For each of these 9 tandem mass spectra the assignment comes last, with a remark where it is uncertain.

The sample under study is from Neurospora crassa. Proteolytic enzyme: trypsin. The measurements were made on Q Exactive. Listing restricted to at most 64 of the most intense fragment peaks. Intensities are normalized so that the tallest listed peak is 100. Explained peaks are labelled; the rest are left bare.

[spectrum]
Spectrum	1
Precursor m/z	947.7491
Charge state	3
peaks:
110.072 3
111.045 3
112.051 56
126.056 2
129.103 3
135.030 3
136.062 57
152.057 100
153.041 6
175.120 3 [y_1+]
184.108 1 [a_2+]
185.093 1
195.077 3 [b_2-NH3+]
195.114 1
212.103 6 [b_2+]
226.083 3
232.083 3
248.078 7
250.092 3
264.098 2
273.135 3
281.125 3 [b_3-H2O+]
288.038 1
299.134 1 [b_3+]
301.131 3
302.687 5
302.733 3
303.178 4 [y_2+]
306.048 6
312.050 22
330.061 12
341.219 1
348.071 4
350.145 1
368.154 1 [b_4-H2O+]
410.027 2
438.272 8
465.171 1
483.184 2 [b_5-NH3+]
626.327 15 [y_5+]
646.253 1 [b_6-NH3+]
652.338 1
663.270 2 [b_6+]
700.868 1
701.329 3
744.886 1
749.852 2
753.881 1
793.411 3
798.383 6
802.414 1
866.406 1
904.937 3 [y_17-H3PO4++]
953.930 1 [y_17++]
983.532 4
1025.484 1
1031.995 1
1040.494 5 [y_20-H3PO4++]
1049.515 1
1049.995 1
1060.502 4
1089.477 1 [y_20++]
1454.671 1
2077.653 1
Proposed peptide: NPSSNYPSSPQQQGGTSSRSS[+79.9663]PPEQR via the M+1 peak
Chance of being right: 55%
Not ruled out: NPSSNYPSSPQQQGGTSSRS[+79.9663]SPPEQR via the M+1 peak (10%); NPSSNYPSSPQQQGGTSS[+79.9663]RSSPPEQR via the M+1 peak (10%); NPSSNYPSSPQQQGGTS[+79.9663]SRSSPPEQR via the M+1 peak (10%)

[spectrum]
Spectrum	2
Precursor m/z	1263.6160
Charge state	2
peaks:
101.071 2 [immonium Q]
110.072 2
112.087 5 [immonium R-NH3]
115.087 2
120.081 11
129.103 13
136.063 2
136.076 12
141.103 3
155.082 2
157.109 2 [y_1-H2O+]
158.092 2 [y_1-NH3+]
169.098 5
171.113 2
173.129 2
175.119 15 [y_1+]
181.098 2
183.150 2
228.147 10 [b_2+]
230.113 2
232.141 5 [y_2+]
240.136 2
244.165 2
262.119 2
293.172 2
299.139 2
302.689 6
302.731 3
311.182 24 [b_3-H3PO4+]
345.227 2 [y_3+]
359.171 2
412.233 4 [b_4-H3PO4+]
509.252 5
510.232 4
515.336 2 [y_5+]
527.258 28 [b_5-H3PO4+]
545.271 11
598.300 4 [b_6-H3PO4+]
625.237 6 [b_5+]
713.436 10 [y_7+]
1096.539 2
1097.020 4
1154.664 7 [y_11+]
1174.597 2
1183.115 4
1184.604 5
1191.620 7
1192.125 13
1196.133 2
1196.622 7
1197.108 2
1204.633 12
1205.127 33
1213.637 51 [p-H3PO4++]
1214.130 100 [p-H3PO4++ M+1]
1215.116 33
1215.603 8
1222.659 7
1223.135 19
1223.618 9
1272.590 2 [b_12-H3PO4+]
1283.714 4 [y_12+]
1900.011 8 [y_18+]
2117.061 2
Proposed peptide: RAT[+79.9663]TDAAMTLEEGQQKPTGILGR via the M+2 peak
Chance of being right: 80%
Not ruled out: RATT[+79.9663]DAAMTLEEGQQKPTGILGR via the M+2 peak (20%)

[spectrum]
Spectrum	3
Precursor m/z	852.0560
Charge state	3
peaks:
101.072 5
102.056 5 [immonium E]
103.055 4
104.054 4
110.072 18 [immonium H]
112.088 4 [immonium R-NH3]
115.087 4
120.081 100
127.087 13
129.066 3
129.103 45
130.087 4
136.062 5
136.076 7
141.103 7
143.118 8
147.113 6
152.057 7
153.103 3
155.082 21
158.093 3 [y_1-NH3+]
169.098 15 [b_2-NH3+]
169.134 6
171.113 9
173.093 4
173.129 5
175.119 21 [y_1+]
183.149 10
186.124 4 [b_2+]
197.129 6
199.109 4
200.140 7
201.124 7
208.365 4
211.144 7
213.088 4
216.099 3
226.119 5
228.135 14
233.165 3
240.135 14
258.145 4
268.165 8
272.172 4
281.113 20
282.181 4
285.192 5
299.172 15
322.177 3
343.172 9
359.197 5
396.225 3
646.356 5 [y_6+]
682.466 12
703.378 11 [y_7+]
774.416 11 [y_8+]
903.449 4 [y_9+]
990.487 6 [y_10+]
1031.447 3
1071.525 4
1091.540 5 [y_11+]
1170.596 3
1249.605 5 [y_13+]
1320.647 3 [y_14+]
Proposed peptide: KGS[+79.9663]SVKEGHNEAGTTSEAGPSLSSR via the M+1 peak
Chance of being right: 45%
Not ruled out: KGSS[+79.9663]VKEGHNEAGTTSEAGPSLSSR via the M+1 peak (40%); KGS[+79.9663]SVKEGHN[+0.9840]EAGTTSEAGPSLSSR (5%)

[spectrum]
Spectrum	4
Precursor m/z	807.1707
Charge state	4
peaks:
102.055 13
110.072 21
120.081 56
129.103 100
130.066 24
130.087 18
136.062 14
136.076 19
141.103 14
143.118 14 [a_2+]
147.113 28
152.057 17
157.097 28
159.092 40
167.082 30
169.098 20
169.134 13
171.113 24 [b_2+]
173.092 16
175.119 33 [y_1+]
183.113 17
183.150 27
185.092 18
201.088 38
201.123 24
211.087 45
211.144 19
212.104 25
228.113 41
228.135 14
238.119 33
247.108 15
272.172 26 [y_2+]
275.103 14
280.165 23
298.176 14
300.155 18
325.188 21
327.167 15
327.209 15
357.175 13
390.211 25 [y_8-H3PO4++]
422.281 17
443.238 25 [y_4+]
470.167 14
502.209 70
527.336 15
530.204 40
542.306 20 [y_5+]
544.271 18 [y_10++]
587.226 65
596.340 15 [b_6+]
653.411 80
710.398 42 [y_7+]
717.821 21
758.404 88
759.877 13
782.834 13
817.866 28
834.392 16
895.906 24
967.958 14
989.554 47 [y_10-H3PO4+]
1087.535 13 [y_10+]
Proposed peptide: VATPNISALPLS[+79.9663]PGSPGIVTAIPLS[+79.9663]PAVGNPR via the M+2 peak
Chance of being right: 25%
Not ruled out: VATPNIS[+79.9663]ALPLSPGSPGIVTAIPLS[+79.9663]PAVGNPR via the M+2 peak (20%); VAT[+79.9663]PNISALPLSPGSPGIVTAIPLS[+79.9663]PAVGNPR via the M+2 peak (20%); VATPNISALPLSPGS[+79.9663]PGIVTAIPLS[+79.9663]PAVGNPR via the M+2 peak (15%)

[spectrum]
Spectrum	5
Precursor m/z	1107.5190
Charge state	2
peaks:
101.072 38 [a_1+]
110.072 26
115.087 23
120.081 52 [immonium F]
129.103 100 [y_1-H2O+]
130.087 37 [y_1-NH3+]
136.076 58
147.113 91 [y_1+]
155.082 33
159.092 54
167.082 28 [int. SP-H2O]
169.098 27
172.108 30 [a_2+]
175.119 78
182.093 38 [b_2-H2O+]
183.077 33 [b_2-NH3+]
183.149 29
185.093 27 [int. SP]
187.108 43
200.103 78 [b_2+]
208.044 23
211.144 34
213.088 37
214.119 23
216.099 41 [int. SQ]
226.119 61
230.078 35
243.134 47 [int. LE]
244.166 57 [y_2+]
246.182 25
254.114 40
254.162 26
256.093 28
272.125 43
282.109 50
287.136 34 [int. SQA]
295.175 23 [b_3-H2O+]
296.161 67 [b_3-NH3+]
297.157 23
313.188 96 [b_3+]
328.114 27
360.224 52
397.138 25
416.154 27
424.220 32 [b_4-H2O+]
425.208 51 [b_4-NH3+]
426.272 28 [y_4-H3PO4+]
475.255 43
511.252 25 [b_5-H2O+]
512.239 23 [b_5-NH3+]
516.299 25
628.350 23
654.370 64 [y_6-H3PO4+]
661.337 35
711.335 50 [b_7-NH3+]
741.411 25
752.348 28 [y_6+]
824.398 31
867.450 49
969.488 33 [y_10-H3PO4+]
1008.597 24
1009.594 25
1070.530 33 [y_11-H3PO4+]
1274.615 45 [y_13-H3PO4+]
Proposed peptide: QALESQALGFTGGNSPMLS[+79.9663]PK via the M+1 peak
Chance of being right: 95%

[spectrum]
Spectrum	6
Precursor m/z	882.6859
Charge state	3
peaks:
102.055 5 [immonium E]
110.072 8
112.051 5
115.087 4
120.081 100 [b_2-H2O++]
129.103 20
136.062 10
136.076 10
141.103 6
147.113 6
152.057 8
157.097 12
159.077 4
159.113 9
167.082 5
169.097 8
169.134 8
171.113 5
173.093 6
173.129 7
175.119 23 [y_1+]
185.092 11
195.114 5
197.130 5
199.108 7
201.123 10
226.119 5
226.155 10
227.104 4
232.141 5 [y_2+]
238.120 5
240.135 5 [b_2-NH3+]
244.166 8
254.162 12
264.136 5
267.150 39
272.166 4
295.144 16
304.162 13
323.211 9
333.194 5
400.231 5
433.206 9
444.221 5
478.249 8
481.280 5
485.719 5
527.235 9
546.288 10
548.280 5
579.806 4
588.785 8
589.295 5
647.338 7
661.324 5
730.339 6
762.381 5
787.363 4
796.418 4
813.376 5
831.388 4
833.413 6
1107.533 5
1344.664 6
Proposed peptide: KQNGGEDEAGDDSDDEPIMS[+79.9663]SRGR via the M+1 peak
Chance of being right: 20%
Not ruled out: KQNGGEDEAGDDS[+79.9663]DDEPIMSSRGR via the M+1 peak (20%); KQNGGEDEAGDDSDDEPIMSS[+79.9663]RGR via the M+1 peak (15%)

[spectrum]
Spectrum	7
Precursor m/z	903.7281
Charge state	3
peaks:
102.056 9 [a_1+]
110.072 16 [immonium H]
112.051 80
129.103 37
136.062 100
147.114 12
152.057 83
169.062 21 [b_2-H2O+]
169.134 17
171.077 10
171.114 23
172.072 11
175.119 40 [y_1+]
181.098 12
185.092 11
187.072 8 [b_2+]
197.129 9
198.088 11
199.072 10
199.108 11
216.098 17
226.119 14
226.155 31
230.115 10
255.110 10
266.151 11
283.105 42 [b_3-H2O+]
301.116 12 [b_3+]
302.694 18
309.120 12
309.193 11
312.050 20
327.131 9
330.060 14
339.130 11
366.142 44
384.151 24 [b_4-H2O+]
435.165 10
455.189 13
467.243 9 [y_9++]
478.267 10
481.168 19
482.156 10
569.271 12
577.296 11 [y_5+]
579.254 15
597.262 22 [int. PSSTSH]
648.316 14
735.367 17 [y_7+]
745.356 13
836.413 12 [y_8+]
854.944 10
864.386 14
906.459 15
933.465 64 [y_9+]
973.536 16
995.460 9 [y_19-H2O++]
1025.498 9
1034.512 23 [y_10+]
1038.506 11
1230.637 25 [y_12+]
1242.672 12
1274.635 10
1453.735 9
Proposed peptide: EGNTDPSSTSHPTS[+79.9663]PVTPTSASSLDR via the M+1 peak
Chance of being right: 50%
Not ruled out: EGNTDPS[+79.9663]STSHPTSPVTPTSASSLDR via the M+1 peak (10%); EGNTDPSSTS[+79.9663]HPTSPVTPTSASSLDR via the M+1 peak (10%); EGNTDPSS[+79.9663]TSHPTSPVTPTSASSLDR via the M+1 peak (10%)

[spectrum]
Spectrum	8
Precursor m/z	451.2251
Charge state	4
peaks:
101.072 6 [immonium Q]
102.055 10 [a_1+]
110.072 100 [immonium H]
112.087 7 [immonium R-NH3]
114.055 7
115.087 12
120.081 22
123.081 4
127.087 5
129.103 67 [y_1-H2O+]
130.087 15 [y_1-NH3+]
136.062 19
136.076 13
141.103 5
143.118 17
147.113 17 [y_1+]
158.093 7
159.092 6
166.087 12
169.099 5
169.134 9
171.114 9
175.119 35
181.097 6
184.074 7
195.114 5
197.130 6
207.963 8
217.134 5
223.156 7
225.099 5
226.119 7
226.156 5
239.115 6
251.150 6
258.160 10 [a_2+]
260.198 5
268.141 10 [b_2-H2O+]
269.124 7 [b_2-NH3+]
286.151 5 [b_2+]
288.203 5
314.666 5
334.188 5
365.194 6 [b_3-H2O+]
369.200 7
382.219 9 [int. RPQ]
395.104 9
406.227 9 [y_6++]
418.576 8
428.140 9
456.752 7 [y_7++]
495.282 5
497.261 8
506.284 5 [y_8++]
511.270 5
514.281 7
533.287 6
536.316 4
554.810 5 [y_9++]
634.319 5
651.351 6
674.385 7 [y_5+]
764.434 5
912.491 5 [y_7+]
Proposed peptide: ERPQT[+79.9663]PVTHEELRK via the M+2 peak
Chance of being right: 98%

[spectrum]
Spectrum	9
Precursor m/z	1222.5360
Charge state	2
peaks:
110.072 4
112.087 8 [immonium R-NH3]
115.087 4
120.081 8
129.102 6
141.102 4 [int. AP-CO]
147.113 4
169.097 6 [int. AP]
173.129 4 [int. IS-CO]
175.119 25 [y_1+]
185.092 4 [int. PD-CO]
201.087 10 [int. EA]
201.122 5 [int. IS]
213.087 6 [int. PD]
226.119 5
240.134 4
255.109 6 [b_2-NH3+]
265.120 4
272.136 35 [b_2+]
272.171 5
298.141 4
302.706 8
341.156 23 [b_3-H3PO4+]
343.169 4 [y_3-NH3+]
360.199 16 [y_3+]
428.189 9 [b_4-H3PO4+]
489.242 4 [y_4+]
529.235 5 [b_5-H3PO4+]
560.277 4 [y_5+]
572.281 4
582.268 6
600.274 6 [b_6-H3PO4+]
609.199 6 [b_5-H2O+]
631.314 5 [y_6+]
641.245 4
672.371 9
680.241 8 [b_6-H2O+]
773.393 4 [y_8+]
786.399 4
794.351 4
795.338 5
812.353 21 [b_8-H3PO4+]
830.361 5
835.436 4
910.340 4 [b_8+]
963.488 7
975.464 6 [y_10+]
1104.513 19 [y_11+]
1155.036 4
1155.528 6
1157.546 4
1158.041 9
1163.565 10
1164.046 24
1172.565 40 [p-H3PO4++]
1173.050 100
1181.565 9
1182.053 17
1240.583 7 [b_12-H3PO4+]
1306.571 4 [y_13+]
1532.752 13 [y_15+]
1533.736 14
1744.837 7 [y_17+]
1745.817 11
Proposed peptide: RDS[+79.9663]STAPDLISDEAMAAAAEANR via the M+2 peak
Chance of being right: 85%
Not ruled out: RDSS[+79.9663]TAPDLISDEAMAAAAEANR via the M+2 peak (10%)